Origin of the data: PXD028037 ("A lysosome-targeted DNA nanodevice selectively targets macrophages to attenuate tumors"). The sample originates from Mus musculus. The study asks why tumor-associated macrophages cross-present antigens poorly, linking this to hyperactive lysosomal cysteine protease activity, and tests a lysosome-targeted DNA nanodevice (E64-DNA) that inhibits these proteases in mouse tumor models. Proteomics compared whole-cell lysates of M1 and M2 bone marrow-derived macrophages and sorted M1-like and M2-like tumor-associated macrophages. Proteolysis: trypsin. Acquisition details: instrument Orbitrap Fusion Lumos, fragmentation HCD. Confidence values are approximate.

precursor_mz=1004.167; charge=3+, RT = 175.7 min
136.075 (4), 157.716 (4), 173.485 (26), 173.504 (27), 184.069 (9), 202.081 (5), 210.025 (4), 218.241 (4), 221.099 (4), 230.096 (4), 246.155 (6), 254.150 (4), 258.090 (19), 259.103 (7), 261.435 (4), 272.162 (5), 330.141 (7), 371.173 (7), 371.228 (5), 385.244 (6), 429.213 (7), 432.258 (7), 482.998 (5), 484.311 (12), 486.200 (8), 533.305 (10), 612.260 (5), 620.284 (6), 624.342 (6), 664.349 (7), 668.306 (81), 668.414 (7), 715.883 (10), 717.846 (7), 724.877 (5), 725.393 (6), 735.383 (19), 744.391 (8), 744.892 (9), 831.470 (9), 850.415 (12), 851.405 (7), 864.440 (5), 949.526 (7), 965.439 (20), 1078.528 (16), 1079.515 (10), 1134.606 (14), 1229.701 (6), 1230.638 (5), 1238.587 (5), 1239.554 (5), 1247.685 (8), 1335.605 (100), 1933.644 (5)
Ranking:
* LGTLVTTYVDAINSGAVPC(+57.02)LDDAMTSVAR (0.99)
Theoretical neutral mass: 3009.4787 Da
Intensity explained: 67%
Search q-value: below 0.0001
Source protein: Guanylate-binding protein 9 (Gbp9, Q8BTS3)
Position in protein: 290-318
Precursor neutral mass: 3009.479 Da
Residues whose order the peaks leave open: L1-T3, T6-A11, N13-A16, P18-C19, S26-V27, A28-R29
Ions assigned:
mz,ion
1335.605,y12
668.306,y12++
965.439,y9
258.090,internal PC(+57.02)
735.383,y7
1078.528,y10
1134.606,b11
850.415,y8
484.311,b5
533.305,y5
831.470,b8-H2O
1247.685,b12
486.200,internal PC(+57.02)LD
717.846,y13++
259.103,internal NSG
432.258,y4
330.141,internal NSGA
664.349,y6
371.173,internal PC(+57.02)L
1229.701,b12-H2O
385.244,b4
246.155,y2
371.228,internal GTLV
202.081,internal NS
272.162,b3
230.096,internal PC(+57.02)-CO
254.150,b3-H2O
136.075,imm. Y